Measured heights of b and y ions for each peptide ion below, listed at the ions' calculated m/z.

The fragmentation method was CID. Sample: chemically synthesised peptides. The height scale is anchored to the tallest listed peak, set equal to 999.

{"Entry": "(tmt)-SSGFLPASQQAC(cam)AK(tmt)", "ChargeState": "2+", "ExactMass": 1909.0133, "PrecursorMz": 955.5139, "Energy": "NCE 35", "Mz": [317.20, 376.28, 404.23, 447.31, 461.26, 595.31, 607.34, 608.32, 678.38, 721.41, 797.42, 806.44, 818.46, 889.50, 934.50, 976.53, 1021.53, 1092.57, 1104.59, 1189.62, 1232.65, 1302.70, 1303.68, 1449.77, 1463.72, 1506.79, 1534.75, 1593.83], "rel_int": [20, 70, 20, 40, 60, 30, 130, 440, 110, 629, 10, 80, 20, 90, 50, 40, 110, 40, 40, 999, 60, 140, 100, 20, 50, 50, 60, 30], "assignment": ["b1", "y1", "b2", "y2", "b3", "y9(2+)", "y3", "b4", "y4", "b5", "y13(2+)", "y5", "b6", "b7", "y6", "b8", "y7", "y8", "b9", "y9", "b10", "y10", "b11", "y11", "b12", "y12", "b13", "y13"]}

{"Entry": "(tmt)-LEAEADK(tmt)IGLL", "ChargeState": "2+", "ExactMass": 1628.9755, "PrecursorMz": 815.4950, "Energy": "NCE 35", "Mz": [302.21, 343.25, 444.29, 472.30, 543.33, 544.33, 608.35, 644.37, 664.89, 672.38, 693.41, 743.41, 749.95, 772.55, 858.44, 887.58, 958.61, 1087.66, 1158.69, 1215.70, 1287.74, 1328.78], "rel_int": [10, 140, 60, 290, 130, 30, 480, 50, 759, 280, 779, 110, 989, 849, 999, 100, 210, 110, 250, 10, 160, 50], "assignment": ["y3", "b1", "y6(2+)", "b2", "b3", "y8(2+)", "b7(2+)", "y10(2+)", "b8(2+)", "b4", "b9(2+)", "b5", "b10(2+)", "y5", "b6", "y6", "y7", "y8", "y9", "b7", "y10", "b8"]}

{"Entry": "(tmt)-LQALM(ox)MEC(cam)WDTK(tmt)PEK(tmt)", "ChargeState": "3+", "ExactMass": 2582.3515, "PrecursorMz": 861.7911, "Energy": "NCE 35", "Mz": [343.25, 376.28, 471.31, 480.32, 505.32, 530.84, 542.35, 588.36, 602.37, 655.43, 681.40, 761.41, 802.47, 825.93, 891.45, 933.51, 959.63, 964.97, 991.50, 1021.51, 1057.03, 1060.68, 1062.55, 1104.55, 1121.06, 1175.70, 1222.58, 1361.78, 1521.81, 1523.69], "rel_int": [90, 200, 110, 70, 20, 999, 110, 100, 609, 120, 80, 190, 80, 140, 100, 180, 460, 40, 360, 80, 90, 100, 80, 130, 100, 60, 20, 30, 20, 130], "assignment": ["b1", "y1", "b2", "y4(2+)", "y2", "y5(2+)", "b3", "y6(2+)", "y3", "b4", "y7(2+)", "y8(2+)", "b5", "y9(2+)", "y10(2+)", "b6", "y4", "y11(2+)", "b12(2+)", "y12(2+)", "y13(2+)", "y5", "b7", "b14(2+)", "y14(2+)", "y6", "b8", "y7", "y8", "b10"]}

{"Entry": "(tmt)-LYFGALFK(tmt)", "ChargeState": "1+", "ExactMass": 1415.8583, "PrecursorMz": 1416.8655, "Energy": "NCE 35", "Mz": [506.32, 523.34, 636.43, 653.39, 707.47, 710.41, 764.49, 781.44, 894.53, 911.56, 1041.60, 1074.62], "rel_int": [190, 290, 250, 180, 90, 410, 340, 919, 999, 440, 819, 929], "assignment": ["b2", "y2", "y3", "b3", "y4", "b4", "y5", "b5", "b6", "y6", "b7", "y7"]}

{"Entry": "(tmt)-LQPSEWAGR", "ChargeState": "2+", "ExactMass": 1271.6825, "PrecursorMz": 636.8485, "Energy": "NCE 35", "Mz": [232.14, 303.18, 343.25, 471.31, 489.26, 568.37, 618.30, 655.40, 705.33, 784.44, 802.38, 930.44, 970.52, 1041.56, 1098.58], "rel_int": [20, 30, 539, 999, 839, 20, 30, 60, 40, 869, 949, 420, 170, 180, 170], "assignment": ["y2", "y3", "b1", "b2", "y4", "b3", "y5", "b4", "y6", "b5", "y7", "y8", "b6", "b7", "b8"]}

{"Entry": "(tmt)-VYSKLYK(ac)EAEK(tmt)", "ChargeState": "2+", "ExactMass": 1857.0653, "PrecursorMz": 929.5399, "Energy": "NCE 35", "Mz": [329.24, 376.28, 438.26, 505.32, 576.36, 577.34, 579.33, 640.38, 641.87, 677.38, 683.89, 705.40, 707.43, 741.91, 765.42, 820.51, 875.50, 983.58, 1038.57, 1151.65, 1153.68, 1279.75, 1282.72, 1353.76, 1366.78, 1482.80], "rel_int": [20, 839, 20, 150, 699, 130, 30, 60, 40, 50, 190, 470, 350, 260, 60, 539, 999, 440, 619, 410, 430, 30, 629, 300, 10, 589], "assignment": ["b1", "y1", "y5(2+)", "y2", "y3", "b7(2+)", "b3", "y8(2+)", "b8(2+)", "b9(2+)", "y9(2+)", "y4", "b4", "b10(2+)", "y10(2+)", "b5", "y5", "b6", "y6", "y7", "b7", "y8", "b8", "b9", "y9", "b10"]}

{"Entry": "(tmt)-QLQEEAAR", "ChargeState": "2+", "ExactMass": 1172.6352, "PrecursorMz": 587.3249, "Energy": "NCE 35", "Mz": [175.12, 246.16, 317.19, 352.17, 358.23, 446.24, 471.31, 575.28, 599.37, 703.34, 728.41, 816.42, 857.46, 928.49, 999.53], "rel_int": [180, 30, 679, 20, 549, 749, 330, 200, 410, 230, 899, 639, 999, 470, 529], "assignment": ["y1", "y2", "y3", "y6(2+)", "b1", "y4", "b2", "y5", "b3", "y6", "b4", "y7", "b5", "b6", "b7"]}

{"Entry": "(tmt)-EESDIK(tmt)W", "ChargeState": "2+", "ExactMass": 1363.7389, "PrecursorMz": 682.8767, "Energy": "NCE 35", "Mz": [359.21, 488.26, 562.36, 575.29, 580.83, 675.44, 690.31, 790.47, 803.40, 877.50, 1006.54], "rel_int": [160, 260, 180, 350, 999, 649, 689, 230, 140, 230, 160], "assignment": ["b1", "b2", "y2", "b3", "b6(2+)", "y3", "b4", "y4", "b5", "y5", "y6"]}

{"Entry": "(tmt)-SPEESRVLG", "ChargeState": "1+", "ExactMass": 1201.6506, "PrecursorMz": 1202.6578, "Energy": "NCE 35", "Mz": [414.26, 444.29, 531.32, 543.30, 660.37, 672.34, 759.37, 789.41, 886.46, 915.47, 1014.54, 1127.63], "rel_int": [40, 50, 999, 240, 699, 330, 160, 30, 599, 879, 290, 759], "assignment": ["b2", "y4", "y5", "b3", "y6", "b4", "b5", "y7", "y8", "b6", "b7", "b8"]}

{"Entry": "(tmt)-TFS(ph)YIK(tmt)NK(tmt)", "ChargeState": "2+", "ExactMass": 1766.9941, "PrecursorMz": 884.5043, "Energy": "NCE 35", "Mz": [331.22, 376.28, 478.29, 480.83, 490.32, 562.37, 639.85, 645.28, 696.87, 719.40, 808.35, 847.58, 921.43, 960.66, 1123.72, 1278.69, 1290.72, 1392.73, 1437.79], "rel_int": [140, 280, 310, 30, 250, 100, 70, 70, 270, 60, 30, 669, 200, 260, 999, 160, 80, 120, 30], "assignment": ["b1", "y1", "b2", "y4(2+)", "y2", "y5(2+)", "b6(2+)", "b3", "b7(2+)", "y7(2+)", "b4", "y3", "b5", "y4", "y5", "b6", "y6", "b7", "y7"]}

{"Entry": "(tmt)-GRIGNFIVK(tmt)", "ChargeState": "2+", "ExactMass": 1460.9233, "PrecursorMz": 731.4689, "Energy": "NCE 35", "Mz": [287.19, 364.22, 376.28, 437.76, 443.29, 475.34, 494.30, 543.83, 556.38, 588.43, 613.40, 727.44, 735.50, 849.54, 874.51, 906.56, 987.59, 1019.65, 1086.66, 1175.75], "rel_int": [30, 10, 999, 70, 210, 490, 110, 170, 50, 270, 60, 20, 80, 70, 150, 290, 290, 420, 669, 20], "assignment": ["b1", "b5(2+)", "y1", "b6(2+)", "b2", "y2", "b7(2+)", "b8(2+)", "b3", "y3", "b4", "b5", "y4", "y5", "b6", "y6", "b7", "y7", "b8", "y8"]}